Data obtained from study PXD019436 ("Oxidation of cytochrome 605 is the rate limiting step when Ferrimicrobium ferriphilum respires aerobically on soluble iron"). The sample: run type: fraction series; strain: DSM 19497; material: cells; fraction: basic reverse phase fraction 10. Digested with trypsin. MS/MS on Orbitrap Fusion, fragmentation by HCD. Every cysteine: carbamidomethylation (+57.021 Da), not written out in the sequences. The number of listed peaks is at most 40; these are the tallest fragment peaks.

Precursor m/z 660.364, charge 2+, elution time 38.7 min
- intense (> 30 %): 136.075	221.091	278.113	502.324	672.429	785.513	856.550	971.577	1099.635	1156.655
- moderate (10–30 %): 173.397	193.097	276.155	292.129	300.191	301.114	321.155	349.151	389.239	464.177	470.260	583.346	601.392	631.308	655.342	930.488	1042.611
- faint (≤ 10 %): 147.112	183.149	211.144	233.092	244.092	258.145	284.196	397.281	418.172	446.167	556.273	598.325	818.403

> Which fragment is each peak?
mz,ion
136.075,immonium Y
1156.655,y12
971.577,y9
672.429,y6
785.513,y7
278.113,b3
221.091,b2
1099.635,y11
856.550,y8
502.324,y4
389.239,y3
601.392,y5
321.155,a4
193.097,a2
1042.611,y10
464.177,b5
301.114,int. GGAD
276.155,y2
349.151,b4
446.167,b5-H2O
258.145,y2-H2O
397.281,int. LAVI
147.112,y1
244.092,int. GAD
284.196,int. LAV
818.403,b9

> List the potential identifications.
YGGADALAVILEK
Confidence: firm, 99%

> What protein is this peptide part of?
Uncharacterized protein (FEAC_13820, A0A0D8FUC7), residues 35 to 47.

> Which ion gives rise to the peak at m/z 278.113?
At m/z 278.113 the ion is b3, which denotes the first 3 residues (YGG), charge 1+.

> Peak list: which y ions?
y1, y2, y3, y4, y5, y6, y7, y8, y9, y10, y11 and y12.